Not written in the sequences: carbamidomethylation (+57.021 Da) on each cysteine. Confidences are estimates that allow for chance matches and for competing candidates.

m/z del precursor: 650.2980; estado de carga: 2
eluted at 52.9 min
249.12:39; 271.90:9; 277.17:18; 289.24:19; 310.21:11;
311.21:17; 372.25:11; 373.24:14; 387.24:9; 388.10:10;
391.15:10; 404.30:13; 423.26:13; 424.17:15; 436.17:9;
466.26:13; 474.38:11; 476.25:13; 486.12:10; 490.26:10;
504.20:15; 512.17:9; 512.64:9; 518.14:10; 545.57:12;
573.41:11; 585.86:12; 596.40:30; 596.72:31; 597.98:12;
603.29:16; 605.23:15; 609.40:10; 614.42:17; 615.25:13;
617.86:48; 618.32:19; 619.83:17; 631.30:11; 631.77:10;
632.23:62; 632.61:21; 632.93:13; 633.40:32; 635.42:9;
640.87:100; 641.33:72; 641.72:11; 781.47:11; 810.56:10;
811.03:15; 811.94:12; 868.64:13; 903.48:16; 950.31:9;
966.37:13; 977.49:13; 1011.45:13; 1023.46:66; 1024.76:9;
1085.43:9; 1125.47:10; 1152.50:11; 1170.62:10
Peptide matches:
#1 LYGGGAETFDNR (99%)
Modified residues: none; Formula: C56H82N16O20; Theoretical neutral mass: 1298.5891 Da; Mass error: -5.9 ppm; Intensity explained: 29%; Bonds covered: 7 of 11; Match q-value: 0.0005; From protein: RNA polymerase Rpb4/RPC9 core domain-containing protein (AB1Y20_015938, A0AB34K1X1); Protein positions: 507-518; Taxon: Prymnesium parvum; Order not shown by the fragments: L1-Y2, G5-A6, E7-F9
Interpreted peaks: 289.24 -> y2+ +NR; 404.30 -> y3+ +D; 781.47 -> y6+ +ETF; 966.37 -> y9+ +GGA; 1023.46 -> y10+ +G; 277.17 -> b2+ +LY; 391.15 -> b4+ +GG; 1011.45 -> b10+; 1125.47 -> b11+ +N; 387.24 -> y3-NH3+; 373.24 -> b4-H2O+; 249.12 -> a2+; 640.87 -> p-H2O++

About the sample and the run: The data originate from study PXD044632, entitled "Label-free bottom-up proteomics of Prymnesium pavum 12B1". The sample derives from Prymnesium parvum. Sample details: strain: 12B1; material: lyophilized cell pellet; extract: tryptic peptides (urea/SDS lysate). The peptides result from digestion with trypsin. Fragmentation by CID; spectra measured on Orbitrap Fusion. Expect fragment mass errors of up to 0.5 m/z.